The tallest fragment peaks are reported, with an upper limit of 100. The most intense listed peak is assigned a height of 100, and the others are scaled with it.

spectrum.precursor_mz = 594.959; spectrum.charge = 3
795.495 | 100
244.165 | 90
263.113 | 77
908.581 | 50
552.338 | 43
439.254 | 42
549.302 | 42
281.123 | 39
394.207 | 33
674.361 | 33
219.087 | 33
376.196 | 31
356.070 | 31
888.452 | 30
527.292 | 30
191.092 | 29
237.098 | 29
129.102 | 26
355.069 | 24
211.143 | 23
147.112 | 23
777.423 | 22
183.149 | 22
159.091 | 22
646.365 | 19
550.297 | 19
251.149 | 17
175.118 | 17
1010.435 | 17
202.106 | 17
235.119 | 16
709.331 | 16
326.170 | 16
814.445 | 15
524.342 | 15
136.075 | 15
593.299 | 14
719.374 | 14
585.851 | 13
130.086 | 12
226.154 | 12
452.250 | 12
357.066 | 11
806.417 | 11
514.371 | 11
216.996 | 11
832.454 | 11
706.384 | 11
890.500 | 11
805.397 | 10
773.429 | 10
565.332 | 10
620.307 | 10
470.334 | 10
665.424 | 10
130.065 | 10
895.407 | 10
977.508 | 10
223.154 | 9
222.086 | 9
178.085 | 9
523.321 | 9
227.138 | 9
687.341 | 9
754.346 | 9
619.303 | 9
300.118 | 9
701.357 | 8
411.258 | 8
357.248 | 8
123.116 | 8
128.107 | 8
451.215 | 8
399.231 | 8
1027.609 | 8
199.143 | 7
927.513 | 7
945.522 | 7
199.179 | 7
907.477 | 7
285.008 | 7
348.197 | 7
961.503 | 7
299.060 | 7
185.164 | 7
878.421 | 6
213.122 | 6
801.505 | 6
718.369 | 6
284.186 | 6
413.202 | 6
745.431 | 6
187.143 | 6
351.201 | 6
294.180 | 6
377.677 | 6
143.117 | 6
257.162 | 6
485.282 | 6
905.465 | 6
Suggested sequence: RT(fo)IQFVDWC(cam)PTGFK
Confidence: low, 45%
Also possible: (fo)-RTIQFVDWC(cam)PTGFK (very low, 35%)
The doubt is over which residue is modified.
Fragment assignments (top candidate): y1-H2O+ (129.10), y1-NH3+ (130.09), y1+ (147.11), W immonium (159.09), y2+ (294.18), y3+ (351.20), b3+ (399.23), y4+ (452.25), b4+ (527.29), y5+ (549.30), a5+ (646.37), b5+ (674.36), y6+ (709.33), a6+ (745.43), b6+ (773.43), b7+ (888.45), y7+ (895.41), y8+ (1010.44)

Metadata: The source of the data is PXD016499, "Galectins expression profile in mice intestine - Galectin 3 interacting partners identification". Material from Mus musculus was analysed. Sample conditions: strain: C57BL/6; material: jejunum enterocytes. Proteins were proteolysed with trypsin. The method of fragmentation was HCD.